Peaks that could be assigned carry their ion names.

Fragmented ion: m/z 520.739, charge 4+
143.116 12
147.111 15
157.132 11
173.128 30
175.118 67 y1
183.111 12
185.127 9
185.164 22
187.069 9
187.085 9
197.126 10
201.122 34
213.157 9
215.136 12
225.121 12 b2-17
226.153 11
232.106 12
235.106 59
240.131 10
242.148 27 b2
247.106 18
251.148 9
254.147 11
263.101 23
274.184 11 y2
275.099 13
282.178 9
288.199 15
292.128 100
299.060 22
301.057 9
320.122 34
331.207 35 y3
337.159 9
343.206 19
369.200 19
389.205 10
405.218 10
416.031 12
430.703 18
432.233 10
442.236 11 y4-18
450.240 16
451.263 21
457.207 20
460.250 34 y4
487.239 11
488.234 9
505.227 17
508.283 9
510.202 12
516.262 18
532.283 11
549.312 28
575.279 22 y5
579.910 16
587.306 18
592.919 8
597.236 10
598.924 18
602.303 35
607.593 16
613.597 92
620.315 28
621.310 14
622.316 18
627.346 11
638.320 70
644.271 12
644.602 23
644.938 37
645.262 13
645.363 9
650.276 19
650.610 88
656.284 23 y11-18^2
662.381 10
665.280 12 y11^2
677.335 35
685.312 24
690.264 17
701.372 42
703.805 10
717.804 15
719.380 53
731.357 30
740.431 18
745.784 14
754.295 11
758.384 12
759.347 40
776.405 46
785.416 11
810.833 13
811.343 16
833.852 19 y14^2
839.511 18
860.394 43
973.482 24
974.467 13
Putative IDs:
1) LQTASSYFQLQEADEGVR and a calcium ion in place of two protons (+37.947 Da), position not fixed by the fragments [low]
Measured neutral mass: 2078.927 Da

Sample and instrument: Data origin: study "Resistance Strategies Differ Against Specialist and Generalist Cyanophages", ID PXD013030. Sample details: organism: Synechococcus; treatment: cyanophage infection. Proteins were subjected to digestion with trypsin. Peptides were fragmented with HCD and the spectra were recorded on Q Exactive.